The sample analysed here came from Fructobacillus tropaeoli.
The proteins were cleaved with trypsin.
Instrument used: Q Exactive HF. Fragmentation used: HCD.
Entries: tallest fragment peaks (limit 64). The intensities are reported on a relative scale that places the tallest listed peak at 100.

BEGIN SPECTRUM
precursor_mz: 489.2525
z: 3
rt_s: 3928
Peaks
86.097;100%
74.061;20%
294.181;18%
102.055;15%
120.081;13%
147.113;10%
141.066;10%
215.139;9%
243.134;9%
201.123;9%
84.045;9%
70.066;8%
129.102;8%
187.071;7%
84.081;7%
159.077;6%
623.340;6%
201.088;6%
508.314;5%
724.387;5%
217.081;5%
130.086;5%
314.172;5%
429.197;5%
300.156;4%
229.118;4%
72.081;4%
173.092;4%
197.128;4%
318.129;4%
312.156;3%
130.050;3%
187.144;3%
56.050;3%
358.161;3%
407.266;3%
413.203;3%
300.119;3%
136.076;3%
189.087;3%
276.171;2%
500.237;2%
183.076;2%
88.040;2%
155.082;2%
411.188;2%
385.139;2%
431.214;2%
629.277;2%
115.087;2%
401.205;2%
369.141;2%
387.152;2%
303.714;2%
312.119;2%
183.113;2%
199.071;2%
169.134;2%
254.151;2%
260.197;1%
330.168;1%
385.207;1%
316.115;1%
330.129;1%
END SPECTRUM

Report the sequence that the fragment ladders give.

The uncharged mass of the precursor at m/z 489.2525 (3+) is 1464.736 Da.

y series, read from the C-terminus, starting from water plus a proton (19.018):
y1 147.113: +128.095 = K
y2 294.181: +147.068 = F
y3 407.266: +113.085 = L/I
y4 508.314: +101.048 = T
y5 623.340: +115.026 = D
y6 724.387: +101.047 = T
End of the y ladder to MH+: 741.36 = unidentified residues

b ladder, starting at 1.007 for a proton, read from the N-terminus:
b(n) 187.071: +186.064 = possibly W, or A + D, or E + G (order not shown)
b(n) 300.156: +113.085 = L/I
b(n) 429.197: +129.041 = E
b(n) 500.237: +71.040 = A
b(n) 629.277: +129.040 = E

Given the precursor mass, the b ion at 629.277 and the y ion at 724.387 break bonds that are 113.09 apart: L/I

That gives [186.064 Da]LEAELTDTLFK; these steps do not settle the rest. L is written for L/I.

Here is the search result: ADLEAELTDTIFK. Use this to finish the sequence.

The gap of 186.064 is AD, calculated 186.064.
Whole peptide: calculated 1464.735 Da, measured 1464.736.

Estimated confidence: very high
Annotation: y1 (147.113); y1²⁺ (74.061); y2 (294.181); y3 (407.266); y4 (508.314); y5 (623.340); y6 (724.387); b2 (187.071); b3 (300.156); b4 (429.197); b5 (500.237); b6 (629.277); y1-H2O (129.102); y1-NH3 (130.086); y2-H2O (276.171); b4-H2O (411.188); a2 (159.077); a4 (401.205); EA-CO internal (173.092); EA-H2O internal (183.076); LT-CO internal (187.144); TD-CO internal (189.087); LT-H2O internal (197.128); TD-H2O internal (199.071); EA internal (201.088); DL-CO internal (201.123); LT internal (215.139); TD internal (217.081); DL internal (229.118); LE internal (243.134); TDT-H2O internal (300.119); EAE-H2O internal (312.119); LTD-H2O internal (312.156); LEA internal (314.172); TDT internal (318.129); EAE internal (330.129); LTD internal (330.168); DLE internal (358.161); LTDT internal (431.214); imm. E-H2O (84.045); imm. K-NH3 (84.081); imm. L/I (86.097); imm. D (88.040); imm. E (102.055); imm. F (120.081)